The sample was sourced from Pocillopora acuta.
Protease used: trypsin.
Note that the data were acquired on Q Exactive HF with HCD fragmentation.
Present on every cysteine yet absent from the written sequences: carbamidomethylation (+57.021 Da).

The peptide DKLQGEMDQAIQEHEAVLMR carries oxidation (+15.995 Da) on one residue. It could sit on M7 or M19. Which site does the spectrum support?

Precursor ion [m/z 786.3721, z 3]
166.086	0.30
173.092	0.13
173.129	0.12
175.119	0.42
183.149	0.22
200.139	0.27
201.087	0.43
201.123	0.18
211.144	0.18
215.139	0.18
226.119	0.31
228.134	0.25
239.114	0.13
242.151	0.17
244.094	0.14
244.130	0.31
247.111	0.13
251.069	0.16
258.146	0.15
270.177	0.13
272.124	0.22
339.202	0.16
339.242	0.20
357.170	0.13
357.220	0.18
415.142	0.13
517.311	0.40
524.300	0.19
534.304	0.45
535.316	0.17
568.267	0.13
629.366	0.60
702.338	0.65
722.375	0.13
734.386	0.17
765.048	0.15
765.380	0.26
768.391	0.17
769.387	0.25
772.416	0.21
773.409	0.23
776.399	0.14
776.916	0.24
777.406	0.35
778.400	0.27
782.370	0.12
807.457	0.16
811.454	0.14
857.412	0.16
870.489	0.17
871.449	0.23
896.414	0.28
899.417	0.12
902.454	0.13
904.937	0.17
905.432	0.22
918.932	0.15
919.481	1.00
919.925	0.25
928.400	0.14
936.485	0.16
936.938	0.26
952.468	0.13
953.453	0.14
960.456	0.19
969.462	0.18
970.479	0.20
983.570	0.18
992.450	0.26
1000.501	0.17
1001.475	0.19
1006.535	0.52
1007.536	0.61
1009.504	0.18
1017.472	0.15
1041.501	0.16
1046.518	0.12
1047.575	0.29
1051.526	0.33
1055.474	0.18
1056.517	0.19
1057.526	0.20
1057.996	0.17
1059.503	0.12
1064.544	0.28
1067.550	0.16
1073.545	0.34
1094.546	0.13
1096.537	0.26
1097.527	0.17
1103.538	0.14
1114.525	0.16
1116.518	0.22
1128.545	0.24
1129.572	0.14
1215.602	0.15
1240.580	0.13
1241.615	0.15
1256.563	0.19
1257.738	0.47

M19 fits y4 at 534.304, y7 at 871.449 and y9 at 1128.545; the alternative, M7, fails to. So it is M19: DKLQGEMDQAIQEHEAVLM[Oxidation]R.

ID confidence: 0.90
Ion assignments: y1 (175.119) | y4 (534.304) | y6 (734.386) | y7 (871.449) | y8 (1000.501) | y9 (1128.545) | y10 (1241.615) | y16++ (936.938) | b2 (244.130) | b3 (357.220) | b10 (1116.518) | y9-CH4SO (1064.544) | y13-H2O++ (769.387) | y15-H2O++ (899.417) | y16-CH4SO++ (904.937) | y17-NH3++ (992.450) | b2-H2O (226.119) | b3-H2O (339.202) | b17-NH3++ (953.453) | b18-H2O++ (1009.504) | prec-CH4SO+++ (765.048) | prec-CH4SO+++ 13C (765.380) | y16-CH4SO++ 13C (905.432)